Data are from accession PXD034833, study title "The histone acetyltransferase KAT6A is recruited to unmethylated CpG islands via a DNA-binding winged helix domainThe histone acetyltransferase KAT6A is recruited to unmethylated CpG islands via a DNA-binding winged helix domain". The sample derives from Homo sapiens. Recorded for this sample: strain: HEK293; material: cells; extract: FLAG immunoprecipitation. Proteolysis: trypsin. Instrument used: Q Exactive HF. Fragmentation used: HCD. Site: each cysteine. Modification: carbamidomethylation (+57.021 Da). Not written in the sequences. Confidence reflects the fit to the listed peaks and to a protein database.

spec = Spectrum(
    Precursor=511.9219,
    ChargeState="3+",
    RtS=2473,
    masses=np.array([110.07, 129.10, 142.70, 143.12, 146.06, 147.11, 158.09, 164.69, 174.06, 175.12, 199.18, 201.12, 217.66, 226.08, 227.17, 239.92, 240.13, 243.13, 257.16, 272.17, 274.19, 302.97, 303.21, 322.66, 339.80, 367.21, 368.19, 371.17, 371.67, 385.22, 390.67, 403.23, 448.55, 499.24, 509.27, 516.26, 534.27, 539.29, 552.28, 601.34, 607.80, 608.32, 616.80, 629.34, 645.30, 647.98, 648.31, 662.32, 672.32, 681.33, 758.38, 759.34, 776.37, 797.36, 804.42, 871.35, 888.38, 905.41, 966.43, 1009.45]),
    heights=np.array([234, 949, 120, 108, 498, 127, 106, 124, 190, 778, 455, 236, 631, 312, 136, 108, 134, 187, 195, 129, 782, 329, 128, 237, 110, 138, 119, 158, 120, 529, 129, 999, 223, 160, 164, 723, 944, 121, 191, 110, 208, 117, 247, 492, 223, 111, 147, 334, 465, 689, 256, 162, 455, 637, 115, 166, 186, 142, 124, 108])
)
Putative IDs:
- KQQMLENQMEVR | very strong
PTMs: none; Chemical formula: C62H108N20O21S2; Calculated mass: 1532.7439 Da; Precursor error: -0.0 ppm; Share of listed intensity explained: 48%; Bonds covered: 10 of 11; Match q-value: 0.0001; Protein: Spectrin beta chain, non-erythrocytic 1 (SPTBN1, Q01082); Organism: Homo sapiens; Order taken from the database: K1-Q2
Ion assignments: 158.09 is y1-NH3+ | 175.12 is y1+ | 240.13 is b2-NH3+ | 243.13 is internal-LE | 257.16 is b2+ | 274.19 is y2+ | 322.66 is y5-H2O++ | 367.21 is b3-H2O+ | 368.19 is b3-NH3+ | 385.22 is b3+ | 403.23 is y3+ | 499.24 is b4-NH3+ | 516.26 is b4+ | 534.27 is y4+ | 601.34 is a5+ | 629.34 is b5+ | 645.30 is y5-NH3+ | 662.32 is y5+ | 758.38 is b6+ | 759.34 is y6-NH3+ | 776.37 is y6+ | 888.38 is y7-NH3+ | 905.41 is y7+